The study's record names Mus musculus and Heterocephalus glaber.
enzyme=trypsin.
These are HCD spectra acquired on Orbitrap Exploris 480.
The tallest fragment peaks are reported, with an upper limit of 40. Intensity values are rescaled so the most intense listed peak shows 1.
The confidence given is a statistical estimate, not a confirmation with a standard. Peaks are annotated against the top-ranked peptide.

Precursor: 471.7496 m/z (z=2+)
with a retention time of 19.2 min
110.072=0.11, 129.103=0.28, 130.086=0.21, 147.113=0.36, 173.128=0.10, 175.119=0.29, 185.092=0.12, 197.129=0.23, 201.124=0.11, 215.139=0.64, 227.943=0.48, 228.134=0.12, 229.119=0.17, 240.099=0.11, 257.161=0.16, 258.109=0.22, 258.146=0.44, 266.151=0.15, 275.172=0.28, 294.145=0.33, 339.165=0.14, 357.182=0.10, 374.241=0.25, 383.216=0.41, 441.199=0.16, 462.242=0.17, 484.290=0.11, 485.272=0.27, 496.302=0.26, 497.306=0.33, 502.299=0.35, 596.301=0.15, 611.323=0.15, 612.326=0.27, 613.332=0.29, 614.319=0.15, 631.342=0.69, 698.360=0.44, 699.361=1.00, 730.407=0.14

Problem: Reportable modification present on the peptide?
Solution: Yes, record cyclisation to pyroglutamate on the N-terminus.

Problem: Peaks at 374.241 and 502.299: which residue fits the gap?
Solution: A residue mass of 128.059, that of glutamine (Q), matches the observed gap of 128.058.

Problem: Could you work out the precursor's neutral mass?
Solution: 941.485 Da, the result of (m/z minus 1.00728) times 2.

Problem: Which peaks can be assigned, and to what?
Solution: 147.113 is y1, 275.172 is y2, 374.241 is y3, 502.299 is y4, 631.342 is y5, 730.407 is y6, 441.199 is b4, 129.103 is y1-H2O, 130.086 is y1-NH3, 257.161 is y2-H2O, 258.146 is y2-NH3, 484.290 is y4-H2O, 485.272 is y4-NH3, 613.332 is y5-H2O, 614.319 is y5-NH3, 294.145 is b3-H2O, 185.092 is a2

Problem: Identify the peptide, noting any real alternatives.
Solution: [Gln->pyro-Glu]-QTVEQVQK [confident]

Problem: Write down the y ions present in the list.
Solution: y1, y2, y3, y4, y5 and y6.

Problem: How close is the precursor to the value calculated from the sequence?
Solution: m/z (calc) = 471.7482; error = +3.0 ppm.

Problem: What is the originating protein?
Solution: PHD finger protein 24 (Phf24, Q80TL4, Mus musculus), residues 9 to 16; number of other genes with the same peptide: 2.